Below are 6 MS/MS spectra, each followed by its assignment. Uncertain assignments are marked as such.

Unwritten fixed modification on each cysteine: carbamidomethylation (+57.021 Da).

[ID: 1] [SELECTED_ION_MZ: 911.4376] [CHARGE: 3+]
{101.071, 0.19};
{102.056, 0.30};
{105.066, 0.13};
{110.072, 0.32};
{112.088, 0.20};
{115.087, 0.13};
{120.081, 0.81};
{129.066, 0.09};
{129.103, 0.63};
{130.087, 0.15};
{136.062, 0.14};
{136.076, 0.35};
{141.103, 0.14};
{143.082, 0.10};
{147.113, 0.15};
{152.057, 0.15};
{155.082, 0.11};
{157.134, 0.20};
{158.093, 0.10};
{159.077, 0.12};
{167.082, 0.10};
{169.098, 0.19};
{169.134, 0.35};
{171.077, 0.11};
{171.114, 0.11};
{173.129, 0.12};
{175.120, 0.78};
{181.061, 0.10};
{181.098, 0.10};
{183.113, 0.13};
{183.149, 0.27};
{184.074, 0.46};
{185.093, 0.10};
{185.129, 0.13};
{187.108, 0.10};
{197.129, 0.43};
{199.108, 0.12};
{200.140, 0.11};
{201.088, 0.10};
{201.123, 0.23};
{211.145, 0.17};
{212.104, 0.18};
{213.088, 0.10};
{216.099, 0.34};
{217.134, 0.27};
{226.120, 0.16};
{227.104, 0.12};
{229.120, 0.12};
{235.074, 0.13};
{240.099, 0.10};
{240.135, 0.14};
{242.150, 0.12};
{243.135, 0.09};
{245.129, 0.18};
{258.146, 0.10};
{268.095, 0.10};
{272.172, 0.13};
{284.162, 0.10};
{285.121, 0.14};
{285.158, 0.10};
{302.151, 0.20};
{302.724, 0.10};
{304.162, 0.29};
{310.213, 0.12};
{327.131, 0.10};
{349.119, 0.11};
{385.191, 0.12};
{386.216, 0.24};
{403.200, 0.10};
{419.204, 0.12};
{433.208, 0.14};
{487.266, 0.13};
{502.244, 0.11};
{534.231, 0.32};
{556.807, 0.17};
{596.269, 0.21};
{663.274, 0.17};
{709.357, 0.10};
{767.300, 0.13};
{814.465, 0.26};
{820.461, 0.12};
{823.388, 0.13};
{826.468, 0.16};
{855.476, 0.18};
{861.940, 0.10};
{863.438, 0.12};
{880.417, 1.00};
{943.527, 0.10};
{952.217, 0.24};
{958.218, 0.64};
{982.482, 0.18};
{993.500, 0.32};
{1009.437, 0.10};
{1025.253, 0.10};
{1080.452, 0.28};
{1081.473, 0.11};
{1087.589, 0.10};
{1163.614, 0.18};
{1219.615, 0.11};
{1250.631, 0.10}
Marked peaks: 175.120 y1 | 304.162 y2 | 433.208 y3 | 596.269 y4 | 709.357 y5 | 823.388 y6 | 880.417 y7 | 993.500 y8 | 1163.614 y10 | 1250.631 y11 | 200.140 b2 | 767.300 b6 | 1009.437 b8 | 1080.452 b9 | 158.093 y1-NH3 | 403.200 y6-H2O^2 | 183.113 b2-NH3 | 982.482 b9-H3PO4 | 240.135 internal SGL-H2O | 258.146 internal SGL | 285.158 internal LGN | 302.151 internal PFG | 101.071 immonium Q | 102.056 immonium E | 112.088 immonium R-NH3 | 120.081 immonium F | 136.076 immonium Y
Candidate peptides:
- KAT[Phospho]QEEIEAPFGTSGLLGNIYEER [probable, 90%]

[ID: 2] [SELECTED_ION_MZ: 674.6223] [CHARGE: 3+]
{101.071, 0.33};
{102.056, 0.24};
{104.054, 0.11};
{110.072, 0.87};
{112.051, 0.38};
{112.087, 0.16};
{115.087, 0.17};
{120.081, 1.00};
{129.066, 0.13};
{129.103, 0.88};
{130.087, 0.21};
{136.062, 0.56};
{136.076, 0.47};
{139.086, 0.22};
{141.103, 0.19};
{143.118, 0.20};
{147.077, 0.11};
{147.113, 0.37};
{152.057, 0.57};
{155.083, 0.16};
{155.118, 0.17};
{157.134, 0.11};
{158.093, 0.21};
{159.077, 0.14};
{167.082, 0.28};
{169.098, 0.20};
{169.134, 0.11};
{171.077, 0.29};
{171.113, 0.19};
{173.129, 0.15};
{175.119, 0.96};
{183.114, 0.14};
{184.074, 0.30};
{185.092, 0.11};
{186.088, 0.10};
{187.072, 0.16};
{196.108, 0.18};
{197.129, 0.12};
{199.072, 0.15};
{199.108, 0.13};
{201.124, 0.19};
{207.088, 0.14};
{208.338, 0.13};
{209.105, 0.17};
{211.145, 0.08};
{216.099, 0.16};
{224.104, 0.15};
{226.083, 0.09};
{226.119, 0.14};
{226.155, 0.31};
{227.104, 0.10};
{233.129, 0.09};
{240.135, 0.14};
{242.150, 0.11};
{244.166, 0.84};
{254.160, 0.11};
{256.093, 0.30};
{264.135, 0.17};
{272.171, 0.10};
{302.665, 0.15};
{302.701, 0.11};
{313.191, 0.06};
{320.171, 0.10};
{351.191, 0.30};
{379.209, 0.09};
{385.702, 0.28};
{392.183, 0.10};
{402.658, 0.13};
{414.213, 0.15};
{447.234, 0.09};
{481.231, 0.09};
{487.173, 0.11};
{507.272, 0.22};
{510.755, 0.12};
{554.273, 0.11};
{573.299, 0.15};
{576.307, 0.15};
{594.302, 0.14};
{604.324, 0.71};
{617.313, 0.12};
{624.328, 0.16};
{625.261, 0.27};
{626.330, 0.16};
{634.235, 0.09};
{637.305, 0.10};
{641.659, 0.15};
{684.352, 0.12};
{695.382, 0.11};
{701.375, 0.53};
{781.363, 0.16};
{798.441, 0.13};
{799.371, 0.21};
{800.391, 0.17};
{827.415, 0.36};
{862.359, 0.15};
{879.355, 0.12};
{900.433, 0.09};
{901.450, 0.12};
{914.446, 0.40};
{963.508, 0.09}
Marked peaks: 175.119 y1 | 379.209 y3 | 507.272 y5 | 604.324 y6 | 302.665 y6^2 | 701.375 y7 | 351.191 y7^2 | 158.093 y1-NH3 | 684.352 y7-NH3 | 385.702 y8-H3PO4^2 | 827.415 y9-H3PO4 | 414.213 y9-H3PO4^2 | 914.446 y10-H3PO4 | 207.088 b2-H3PO4 | 320.171 b3-H3PO4 | 487.173 b4-H2O | 554.273 b5-H3PO4 | 634.235 b5-H2O | 799.371 b8-H3PO4 | 879.355 b8-H2O | 186.088 internal GAG | 226.119 internal PGA | 110.072 immonium H | 112.087 immonium R-NH3 | 120.081 immonium F
Candidate peptides:
- HS[Phospho]ISFTSGLSGS[Phospho]PPGAGFR [probable, 85%]
- HSIS[Phospho]FTSGLSGS[Phospho]PPGAGFR [unlikely, 10%]

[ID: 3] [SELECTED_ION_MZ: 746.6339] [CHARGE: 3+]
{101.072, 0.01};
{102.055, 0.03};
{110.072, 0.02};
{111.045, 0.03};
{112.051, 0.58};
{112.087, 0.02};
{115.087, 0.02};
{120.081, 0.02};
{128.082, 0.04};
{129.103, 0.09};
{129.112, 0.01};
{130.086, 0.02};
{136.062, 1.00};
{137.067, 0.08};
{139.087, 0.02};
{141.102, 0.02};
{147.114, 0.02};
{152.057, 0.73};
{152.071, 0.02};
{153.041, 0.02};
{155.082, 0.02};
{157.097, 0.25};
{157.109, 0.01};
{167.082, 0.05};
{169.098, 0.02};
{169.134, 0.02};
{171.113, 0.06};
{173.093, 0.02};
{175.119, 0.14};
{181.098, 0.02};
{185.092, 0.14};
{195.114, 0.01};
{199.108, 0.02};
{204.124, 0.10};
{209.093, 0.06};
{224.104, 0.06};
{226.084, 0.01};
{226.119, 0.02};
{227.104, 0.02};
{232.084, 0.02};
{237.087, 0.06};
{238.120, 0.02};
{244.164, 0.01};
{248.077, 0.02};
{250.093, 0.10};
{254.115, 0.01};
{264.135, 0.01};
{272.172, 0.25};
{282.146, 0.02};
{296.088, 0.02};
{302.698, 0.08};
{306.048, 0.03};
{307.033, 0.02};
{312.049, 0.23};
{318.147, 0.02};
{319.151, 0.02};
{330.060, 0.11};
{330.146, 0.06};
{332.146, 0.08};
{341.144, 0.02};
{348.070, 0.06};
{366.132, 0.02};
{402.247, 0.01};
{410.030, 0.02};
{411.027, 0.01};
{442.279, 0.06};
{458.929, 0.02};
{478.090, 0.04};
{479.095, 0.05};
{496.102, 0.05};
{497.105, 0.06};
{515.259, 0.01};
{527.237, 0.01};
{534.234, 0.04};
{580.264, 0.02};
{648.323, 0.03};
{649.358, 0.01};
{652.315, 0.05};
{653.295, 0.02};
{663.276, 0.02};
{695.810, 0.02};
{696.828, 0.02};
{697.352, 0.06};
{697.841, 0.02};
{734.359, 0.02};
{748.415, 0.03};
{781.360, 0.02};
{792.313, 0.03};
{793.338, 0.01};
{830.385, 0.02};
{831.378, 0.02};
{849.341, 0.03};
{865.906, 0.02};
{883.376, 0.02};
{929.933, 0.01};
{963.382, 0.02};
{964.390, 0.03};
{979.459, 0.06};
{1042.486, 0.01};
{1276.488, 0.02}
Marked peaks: 175.119 y1 | 272.172 y2 | 515.259 y4 | 652.315 y5 | 781.360 y6 | 979.459 y8 | 185.092 b2 | 282.146 b3 | 964.390 b9 | 157.109 y1-H2O | 318.147 y5-NH3^2 | 167.082 b2-H2O | 264.135 b3-H2O | 157.097 a2 | 101.072 immonium Q | 102.055 immonium E | 110.072 immonium H | 112.087 immonium R-NH3 | 129.112 immonium R
Candidate peptides:
- SPPT[Phospho]PGSPYQS[Phospho]PTEHNEPR [unlikely, 35%]
- SPPTPGS[Phospho]PYQS[Phospho]PTEHNEPR [unlikely, 30%]
- SPPTPGSPY[Phospho]QS[Phospho]PTEHNEPR [unlikely, 15%]
- SPPT[Phospho]PGS[Phospho]PYQSPTEHNEPR [unlikely, 10%]

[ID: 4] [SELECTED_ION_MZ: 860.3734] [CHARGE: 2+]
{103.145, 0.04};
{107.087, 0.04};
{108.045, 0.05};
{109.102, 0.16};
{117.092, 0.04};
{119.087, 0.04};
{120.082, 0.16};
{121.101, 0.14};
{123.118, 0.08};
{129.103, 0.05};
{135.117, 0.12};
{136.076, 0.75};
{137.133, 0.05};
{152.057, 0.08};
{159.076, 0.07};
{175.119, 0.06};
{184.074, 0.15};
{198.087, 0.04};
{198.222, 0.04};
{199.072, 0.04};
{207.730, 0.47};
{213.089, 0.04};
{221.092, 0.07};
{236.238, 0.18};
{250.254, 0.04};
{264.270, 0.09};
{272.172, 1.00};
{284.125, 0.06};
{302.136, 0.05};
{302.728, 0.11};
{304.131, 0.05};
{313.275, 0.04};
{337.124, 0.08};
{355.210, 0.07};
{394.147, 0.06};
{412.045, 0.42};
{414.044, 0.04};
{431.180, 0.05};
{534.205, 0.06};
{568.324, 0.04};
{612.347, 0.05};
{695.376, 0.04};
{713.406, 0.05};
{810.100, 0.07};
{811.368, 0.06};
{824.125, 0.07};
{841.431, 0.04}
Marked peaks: 175.119 y1 | 272.172 y2 | 811.368 y7 | 337.124 b2 | 394.147 b3 | 355.210 y3-H3PO4 | 612.347 y6-H3PO4 | 713.406 y7-H3PO4 | 534.205 b5-H2O | 159.076 internal GT | 221.092 internal YG | 136.076 immonium Y
Candidate peptides:
- [Acetyl]-MYGTGTGAQTGVTT[Phospho]PR [probable, 90%]

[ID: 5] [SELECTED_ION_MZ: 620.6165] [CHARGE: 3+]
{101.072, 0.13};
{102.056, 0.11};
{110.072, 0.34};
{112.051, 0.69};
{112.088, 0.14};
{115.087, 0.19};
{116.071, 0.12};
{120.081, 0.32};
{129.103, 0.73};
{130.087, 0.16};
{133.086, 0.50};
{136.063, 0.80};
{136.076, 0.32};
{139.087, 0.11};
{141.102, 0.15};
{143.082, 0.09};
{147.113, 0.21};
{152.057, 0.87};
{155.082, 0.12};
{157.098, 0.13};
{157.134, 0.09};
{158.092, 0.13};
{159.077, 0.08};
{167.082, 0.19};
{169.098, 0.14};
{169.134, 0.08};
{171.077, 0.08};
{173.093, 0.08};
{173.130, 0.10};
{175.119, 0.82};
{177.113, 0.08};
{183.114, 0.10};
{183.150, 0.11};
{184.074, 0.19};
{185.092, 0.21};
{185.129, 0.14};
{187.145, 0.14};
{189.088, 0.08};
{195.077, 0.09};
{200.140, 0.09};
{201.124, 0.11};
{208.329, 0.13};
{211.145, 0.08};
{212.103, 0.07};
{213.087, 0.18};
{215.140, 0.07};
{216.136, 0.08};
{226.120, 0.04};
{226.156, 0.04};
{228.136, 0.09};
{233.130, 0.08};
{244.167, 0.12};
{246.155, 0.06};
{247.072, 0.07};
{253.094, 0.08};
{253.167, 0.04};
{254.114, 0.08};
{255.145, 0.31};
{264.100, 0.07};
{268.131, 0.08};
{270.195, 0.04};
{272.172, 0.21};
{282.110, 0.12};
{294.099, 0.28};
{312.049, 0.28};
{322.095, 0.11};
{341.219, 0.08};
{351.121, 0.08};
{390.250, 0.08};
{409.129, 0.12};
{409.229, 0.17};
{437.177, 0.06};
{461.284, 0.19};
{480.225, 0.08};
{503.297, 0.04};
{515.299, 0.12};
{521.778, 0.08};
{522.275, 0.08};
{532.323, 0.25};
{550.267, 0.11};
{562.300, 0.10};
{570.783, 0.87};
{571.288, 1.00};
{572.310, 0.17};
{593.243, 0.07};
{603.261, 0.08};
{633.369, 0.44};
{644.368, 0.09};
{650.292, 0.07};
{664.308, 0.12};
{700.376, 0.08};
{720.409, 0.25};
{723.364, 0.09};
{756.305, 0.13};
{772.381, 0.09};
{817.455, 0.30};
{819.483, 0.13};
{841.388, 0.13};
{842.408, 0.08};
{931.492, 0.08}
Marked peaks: 175.119 y1 | 390.250 y3 | 461.284 y4 | 532.323 y5 | 633.369 y6 | 720.409 y7 | 817.455 y8 | 409.229 y8^2 | 931.492 y9 | 213.087 b2 | 351.121 b6^2 | 158.092 y1-NH3 | 515.299 y5-NH3 | 195.077 b2-H2O | 282.110 b3-H3PO4 | 603.261 b6-H3PO4 | 185.092 a2 | 437.177 internal PSHD | 550.267 internal PSHDI | 664.308 internal PSHDIN | 110.072 immonium H | 112.088 immonium R-NH3
Candidate peptides:
- DPS[Phospho]PSHDINPSTAASKR [probable, 85%]
- DPSPS[Phospho]HDINPSTAASKR [unlikely, 15%]

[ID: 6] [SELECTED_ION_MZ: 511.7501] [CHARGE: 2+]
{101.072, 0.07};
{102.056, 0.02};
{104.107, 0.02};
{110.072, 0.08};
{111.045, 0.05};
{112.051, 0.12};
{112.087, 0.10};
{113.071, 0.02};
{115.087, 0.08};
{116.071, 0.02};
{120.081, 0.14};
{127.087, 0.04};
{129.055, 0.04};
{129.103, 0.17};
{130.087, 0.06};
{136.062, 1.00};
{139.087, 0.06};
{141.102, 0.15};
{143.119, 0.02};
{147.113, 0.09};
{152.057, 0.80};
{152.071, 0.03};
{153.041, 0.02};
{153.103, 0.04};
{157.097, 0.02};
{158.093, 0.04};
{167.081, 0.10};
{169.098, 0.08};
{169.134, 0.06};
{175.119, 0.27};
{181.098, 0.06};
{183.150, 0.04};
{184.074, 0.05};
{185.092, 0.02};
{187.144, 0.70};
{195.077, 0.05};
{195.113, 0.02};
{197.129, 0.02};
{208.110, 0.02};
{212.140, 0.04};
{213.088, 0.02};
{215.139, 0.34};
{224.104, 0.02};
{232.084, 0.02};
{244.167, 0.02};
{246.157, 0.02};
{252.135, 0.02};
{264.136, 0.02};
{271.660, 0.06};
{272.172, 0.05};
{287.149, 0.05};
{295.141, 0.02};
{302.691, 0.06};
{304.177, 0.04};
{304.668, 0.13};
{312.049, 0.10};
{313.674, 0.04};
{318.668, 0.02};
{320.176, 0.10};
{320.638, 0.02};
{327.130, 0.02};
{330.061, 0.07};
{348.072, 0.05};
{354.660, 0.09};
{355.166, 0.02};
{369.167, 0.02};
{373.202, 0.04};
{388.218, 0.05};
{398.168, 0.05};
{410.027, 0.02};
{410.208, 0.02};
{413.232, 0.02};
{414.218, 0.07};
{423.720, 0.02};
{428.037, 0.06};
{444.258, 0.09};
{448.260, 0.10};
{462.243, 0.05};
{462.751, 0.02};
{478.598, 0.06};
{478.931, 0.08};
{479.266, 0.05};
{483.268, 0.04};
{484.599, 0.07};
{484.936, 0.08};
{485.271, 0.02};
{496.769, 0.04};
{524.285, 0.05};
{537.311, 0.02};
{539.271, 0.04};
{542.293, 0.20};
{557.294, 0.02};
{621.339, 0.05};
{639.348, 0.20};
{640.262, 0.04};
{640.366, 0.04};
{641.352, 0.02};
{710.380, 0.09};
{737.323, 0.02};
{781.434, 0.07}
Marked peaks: 147.113 y1 | 640.262 y6 | 320.638 y6^2 | 737.323 y7 | 369.167 y7^2 | 215.139 b2 | 537.311 b6 | 129.103 y1-H2O | 130.087 y1-NH3 | 388.218 y4-H3PO4 | 542.293 y6-H3PO4 | 639.348 y7-H3PO4 | 320.176 y7-H3PO4^2 | 710.380 y8-H3PO4 | 197.129 b2-H2O | 187.144 a2 | 252.135 internal PPG
Candidate peptides:
- TLAPPGS[Phospho]ATK [likely, 70%]
- TLAPPGSAT[Phospho]K [unlikely, 30%]

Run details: The sample analysed here came from Neurospora crassa. The proteins were cleaved with trypsin. MS instrument: Q Exactive.